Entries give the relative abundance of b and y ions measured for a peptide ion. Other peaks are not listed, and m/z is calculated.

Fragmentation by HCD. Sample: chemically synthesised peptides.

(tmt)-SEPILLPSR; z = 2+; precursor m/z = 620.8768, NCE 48
446.24; 1.00 b2,
656.38; 0.85 b4,
175.12; 0.70 y1,
543.30; 0.61 b3,
317.20; 0.52 b1,
359.20; 0.45 y3,
795.51; 0.30 y7,
769.47; 0.24 b5,
472.29; 0.16 y4,
585.37; 0.12 y5,
262.15; 0.05 y2,
698.46; 0.03 y6,
882.55; 0.03 b6

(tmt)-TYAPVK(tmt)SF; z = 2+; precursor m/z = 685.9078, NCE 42
565.32; 1.00 b3,
494.28; 0.96 b2,
331.22; 0.89 b1,
806.50; 0.79 y5,
610.38; 0.42 y3,
877.53; 0.23 y6,
761.44; 0.18 b5,
662.37; 0.14 b4,
1040.60; 0.12 y7,
559.85; 0.08 b6^2,
709.44; 0.06 y4

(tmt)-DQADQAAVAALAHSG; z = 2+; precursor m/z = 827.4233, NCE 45
659.32; 1.00 b4,
929.45; 0.69 b7,
787.38; 0.68 b5,
858.42; 0.57 b6,
345.20; 0.44 b1,
473.26; 0.37 b2,
544.29; 0.35 b3,
300.13; 0.24 y3,
1028.52; 0.15 b8,
1099.56; 0.10 b9,
1170.60; 0.04 b10,
371.17; 0.03 y4,
163.07; 0.02 y2

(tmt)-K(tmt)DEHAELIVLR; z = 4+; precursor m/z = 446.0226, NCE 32
484.78; 1.00 b4^2,
416.25; 0.77 b3^2,
584.82; 0.74 b6^2,
390.22; 0.63 b6^3,
500.36; 0.59 y4,
387.27; 0.58 y3,
323.52; 0.54 b4^3,
613.44; 0.49 y5,
351.73; 0.45 b2^2,
520.30; 0.28 b5^2,
641.36; 0.25 b7^2,
742.48; 0.25 y6,
347.20; 0.24 b5^3,
175.12; 0.20 y1,
288.20; 0.16 y2,
427.91; 0.16 b7^3,
813.52; 0.11 y7,
697.91; 0.04 b8^2,
475.79; 0.03 y8^2,
250.68; 0.02 y4^2,
540.31; 0.02 y9^2,
702.46; 0.02 b2,
831.50; 0.02 b3,
307.22; 0.01 y5^2

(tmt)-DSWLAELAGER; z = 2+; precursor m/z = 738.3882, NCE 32
931.47; 1.00 b6,
175.12; 0.88 y1,
1131.58; 0.69 y10,
345.20; 0.67 b1,
545.30; 0.61 y5,
1044.56; 0.59 b7,
731.39; 0.56 b4,
432.23; 0.48 b2,
802.43; 0.48 b5,
618.31; 0.43 b3,
745.38; 0.39 y7,
858.47; 0.33 y8,
1115.59; 0.25 b8,
1301.66; 0.25 b10,
674.35; 0.15 y6,
1172.61; 0.11 b9,
361.18; 0.10 y3,
304.16; 0.04 y2

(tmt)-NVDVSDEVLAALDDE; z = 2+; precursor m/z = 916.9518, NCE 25
1087.55; 1.00 b8,
491.20; 0.76 y4,
1271.67; 0.73 b10,
1200.63; 0.67 b9,
562.24; 0.64 y5,
263.09; 0.45 y2,
988.48; 0.42 b7,
657.38; 0.39 b4,
1342.71; 0.39 b11,
378.11; 0.33 y3,
633.27; 0.33 y6,
746.36; 0.27 y7,
859.44; 0.15 b6,
744.41; 0.12 b5,
148.06; 0.09 y1,
558.31; 0.09 b3,
443.28; 0.06 b2

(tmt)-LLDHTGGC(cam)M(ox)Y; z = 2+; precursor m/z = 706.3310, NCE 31
542.28; 1.00 b8^2,
571.37; 0.82 b3,
708.42; 0.54 b4,
462.26; 0.45 b7^2,
615.79; 0.39 b9^2,
329.12; 0.23 y2,
809.47; 0.22 b5,
923.51; 0.22 b7,
405.24; 0.18 b5^2,
866.49; 0.17 b6,
343.25; 0.12 b1,
433.75; 0.12 b6^2,
456.34; 0.12 b2,
489.15; 0.11 y3,
704.24; 0.08 y6,
1083.55; 0.07 b8,
603.19; 0.05 y5,
841.30; 0.04 y7,
182.08; 0.02 y1,
546.17; 0.02 y4,
956.32; 0.02 y8,
1069.41; 0.02 y9

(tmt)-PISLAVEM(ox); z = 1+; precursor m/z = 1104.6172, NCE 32
711.46; 1.00 b5,
527.34; 0.69 b3,
640.42; 0.60 b4,
440.31; 0.52 b2,
810.53; 0.43 b6,
939.57; 0.16 b7,
327.22; 0.03 b1,
166.05; 0.02 y1,
295.10; 0.02 y2

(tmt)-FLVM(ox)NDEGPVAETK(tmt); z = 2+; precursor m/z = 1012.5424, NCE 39
377.24; 1.00 b1,
490.32; 0.96 b2,
589.39; 0.55 b3,
477.32; 0.50 y2,
376.28; 0.40 y1,
677.40; 0.32 y4,
930.55; 0.23 y7,
606.37; 0.22 y3,
873.52; 0.15 y6,
1059.59; 0.14 y8,
1174.62; 0.05 y9,
1288.66; 0.05 y10,
965.50; 0.04 b6,
736.43; 0.03 b4,
776.47; 0.02 y5,
1094.54; 0.02 b7,
1151.56; 0.02 b8,
850.47; 0.01 b5